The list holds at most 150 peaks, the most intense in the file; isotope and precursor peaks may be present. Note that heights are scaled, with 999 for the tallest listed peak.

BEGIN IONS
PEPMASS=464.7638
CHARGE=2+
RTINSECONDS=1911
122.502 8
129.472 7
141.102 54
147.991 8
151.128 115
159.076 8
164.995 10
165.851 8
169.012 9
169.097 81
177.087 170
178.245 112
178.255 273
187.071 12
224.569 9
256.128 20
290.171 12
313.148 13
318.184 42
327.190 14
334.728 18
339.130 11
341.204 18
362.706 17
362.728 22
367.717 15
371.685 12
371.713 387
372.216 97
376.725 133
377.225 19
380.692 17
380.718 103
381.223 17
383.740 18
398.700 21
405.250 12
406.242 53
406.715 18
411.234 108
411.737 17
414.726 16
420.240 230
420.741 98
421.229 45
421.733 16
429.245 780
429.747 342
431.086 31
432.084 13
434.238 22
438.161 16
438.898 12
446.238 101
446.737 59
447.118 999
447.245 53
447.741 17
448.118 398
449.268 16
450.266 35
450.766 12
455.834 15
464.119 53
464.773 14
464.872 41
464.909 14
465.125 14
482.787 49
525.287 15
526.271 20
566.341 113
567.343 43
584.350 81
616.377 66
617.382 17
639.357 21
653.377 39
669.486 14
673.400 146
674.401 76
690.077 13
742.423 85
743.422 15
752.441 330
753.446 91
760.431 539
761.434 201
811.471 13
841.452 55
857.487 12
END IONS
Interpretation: APSGGRLLSA, probability 99%
PTMs: none | Formula: C39H69N13O13 | Mass error: -0.8 ppm | Bonds covered: 8 of 9 | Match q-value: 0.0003 | Source protein: Aladin (AAAS, Q9NRG9) | Organism: Homo sapiens | Precursor neutral mass: 927.513 Da
Fragment matches:
m/z 177.087: y2
m/z 290.171: y3
m/z 616.377: y6
m/z 673.400: y7
m/z 760.431: y8
m/z 380.718: y8 2+
m/z 857.487: y9
m/z 429.245: y9 2+
m/z 169.097: b2
m/z 256.128: b3
m/z 313.148: b4
m/z 526.271: b6
m/z 639.357: b7
m/z 752.441: b8
m/z 376.725: b8 2+
m/z 420.240: b9 2+
m/z 159.076: y2-H2O
m/z 742.423: y8-H2O
m/z 371.713: y8-H2O 2+
m/z 367.717: b8-H2O 2+
m/z 411.234: b9-H2O 2+
m/z 141.102: a2
m/z 372.216: y8-H2O 2+ 13C
m/z 377.225: b8 2+ 13C
m/z 381.223: y8 2+ 13C
m/z 411.737: b9-H2O 2+ 13C
m/z 420.741: b9 2+ 13C
m/z 429.747: y9 2+ 13C
m/z 617.382: y6 13C
m/z 674.401: y7 13C
m/z 743.422: y8-H2O 13C
m/z 753.446: b8 13C
m/z 761.434: y8 13C

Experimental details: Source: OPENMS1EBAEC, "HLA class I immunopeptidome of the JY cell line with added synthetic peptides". Species of origin: Homo sapiens. Recorded for this sample: strain: JY cell line. The spectra come from peptides that were not subjected to protease digestion. How were the ions fragmented? By CID.